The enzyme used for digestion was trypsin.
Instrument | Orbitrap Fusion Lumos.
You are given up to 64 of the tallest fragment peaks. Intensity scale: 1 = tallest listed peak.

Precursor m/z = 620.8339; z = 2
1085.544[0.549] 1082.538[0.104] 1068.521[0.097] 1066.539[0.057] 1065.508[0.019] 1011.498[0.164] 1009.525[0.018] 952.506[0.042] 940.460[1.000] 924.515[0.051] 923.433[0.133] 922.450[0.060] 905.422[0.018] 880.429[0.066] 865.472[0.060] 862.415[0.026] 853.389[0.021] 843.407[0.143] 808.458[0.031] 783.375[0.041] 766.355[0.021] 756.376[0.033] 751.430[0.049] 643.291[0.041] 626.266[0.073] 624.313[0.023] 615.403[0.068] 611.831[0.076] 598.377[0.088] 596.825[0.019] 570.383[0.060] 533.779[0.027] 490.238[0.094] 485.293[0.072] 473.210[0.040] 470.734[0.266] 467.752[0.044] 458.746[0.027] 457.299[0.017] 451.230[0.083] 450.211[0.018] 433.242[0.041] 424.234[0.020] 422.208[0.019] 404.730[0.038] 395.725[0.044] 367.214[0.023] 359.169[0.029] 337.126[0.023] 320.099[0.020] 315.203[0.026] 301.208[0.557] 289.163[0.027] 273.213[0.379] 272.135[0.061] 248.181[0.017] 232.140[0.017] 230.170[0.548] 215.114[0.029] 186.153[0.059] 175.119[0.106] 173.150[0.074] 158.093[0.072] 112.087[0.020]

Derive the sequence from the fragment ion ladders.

Neutral precursor mass: 1239.653 Da, from m/z 620.8339 at charge 2+.

y ladder (C-terminus first), start = water + proton (19.018):
y1 175.119: +156.101 = R
y2 232.140: +57.021 = G
y3 289.163: +57.023 = G
y 490.238: +201.075 = maybe N + S; order not shown
y 643.291: +153.053 = H(+15.99)
y 756.376: +113.085 = L/I
y 843.407: +87.031 = S
y 940.460: +97.053 = P
MH+ - last y ion: 300.20 = A with the terminal +229.16

b ladder from the N-terminus, baseline proton = 1.007:
b1 301.208: +300.201 = A with the terminal +229.16
b3 485.293: +184.085 = maybe P + S; order not shown
b4 598.377: +113.084 = L/I
b5 751.430: +153.053 = H(+15.99)
b6 808.458: +57.028 = G
b7 865.472: +57.014 = G
b8 952.506: +87.034 = S
b9 1009.525: +57.019 = G
Remaining mass between the last b ion and MH+ - H2O: 213.12 = maybe G + R, or N + V; order not shown

The spectrum is assigned to (tmt)-APSIH(ox)GGSGGR, calculated mass 1239.652 Da. The ladders do not distinguish L from I.

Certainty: high
Ions assigned: imm. R-NH3 at 112.087, y1-NH3 at 158.093, y1 at 175.119, y2-NH3 at 215.114, whole tag at 230.170, y2 at 232.140, y3-NH3 at 272.135, a1 at 273.213, y3 at 289.163, b1 at 301.208, y4-NH3 at 359.169, b5-H2O^2 at 367.214, b6-H2O^2 at 395.725, b6^2 at 404.730, y9^2 at 422.208, b7-H2O^2 at 424.234, b7^2 at 433.242, internal PSIH(ox) at 451.230, a3 at 457.299, b8-H2O^2 at 467.752, y10^2 at 470.734, y6-NH3 at 473.210, b3 at 485.293, y6 at 490.238, b10^2 at 533.779, a4 at 570.383, b4 at 598.377, prec-H2O^2 at 611.831, y7-NH3 at 626.266, y7 at 643.291, b5 at 751.430, y8 at 756.376, b6 at 808.458, y9 at 843.407, b7 at 865.472, y10-H2O at 922.450, y10-NH3 at 923.433, a8 at 924.515, y10 at 940.460, b8 at 952.506, b9 at 1009.525